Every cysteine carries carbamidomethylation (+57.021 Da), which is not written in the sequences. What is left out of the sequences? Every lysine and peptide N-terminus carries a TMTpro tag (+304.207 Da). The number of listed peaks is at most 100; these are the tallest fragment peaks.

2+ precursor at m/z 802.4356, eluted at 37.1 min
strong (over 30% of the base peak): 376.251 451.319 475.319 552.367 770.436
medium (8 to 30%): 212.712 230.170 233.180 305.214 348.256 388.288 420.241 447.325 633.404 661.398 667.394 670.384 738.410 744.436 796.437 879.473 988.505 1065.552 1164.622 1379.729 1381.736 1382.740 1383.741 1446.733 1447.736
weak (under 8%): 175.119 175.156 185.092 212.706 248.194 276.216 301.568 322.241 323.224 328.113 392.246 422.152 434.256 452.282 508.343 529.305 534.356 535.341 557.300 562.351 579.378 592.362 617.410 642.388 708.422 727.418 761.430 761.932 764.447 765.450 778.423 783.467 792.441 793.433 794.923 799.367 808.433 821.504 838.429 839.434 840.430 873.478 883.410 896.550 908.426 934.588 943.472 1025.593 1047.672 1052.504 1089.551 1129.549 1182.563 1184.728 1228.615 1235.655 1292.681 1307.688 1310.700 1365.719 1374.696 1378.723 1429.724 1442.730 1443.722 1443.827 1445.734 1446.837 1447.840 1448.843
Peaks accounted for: y_1 +K at 451.319, y_2 +T at 552.367, y_3 +D at 667.394, y_4 +E at 796.437, y_5 +M[+15.9949] at 943.472, y_6 +W at 1129.549, y_7 +V at 1228.615, b_1 +A at 376.251, b_2 +V at 475.319, b_3 +W at 661.398, b_4 +M[+15.9949] at 808.433, b_6 +ED at 1052.504, y_2-H2O at 534.356, y_2-NH3 at 535.341, y_4-H2O at 778.423, y_5-CH4SO at 879.473, y_6-CH4SO at 1065.552, y_7-CH4SO at 1164.622, b_4-CH4SO at 744.436, b_5-CH4SO at 873.478, b_6-CH4SO at 988.505, b_7-CH4SO at 1089.551, a_1 at 348.256, a_2 at 447.325, a_3 at 633.404, p-CH4SO 2+ at 770.436, p-H2O 2+ at 793.433, whole tag at 305.214
Ranking: {"AVWM[+15.9949]EDTK": 0.99}
Mods: oxidation on M4; Monoisotopic mass: 1602.8573 Da; Bond coverage: 7 of 7; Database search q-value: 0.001; Source protein: Acyl-CoA thioesterase 9 (Acot9, F7ETS0); Residues: 291-298; Species: Rattus norvegicus; Measured neutral mass: 1602.857 Da; Residues the ladder does not order: none

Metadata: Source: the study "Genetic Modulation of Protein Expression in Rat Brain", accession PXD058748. The sample originates from Rattus norvegicus. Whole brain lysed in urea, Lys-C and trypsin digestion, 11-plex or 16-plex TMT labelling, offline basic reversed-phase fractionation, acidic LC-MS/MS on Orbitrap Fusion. Experimental condition: material: whole brain. The digestion used trypsin. MS instrument: Orbitrap Fusion | fragmentation: HCD.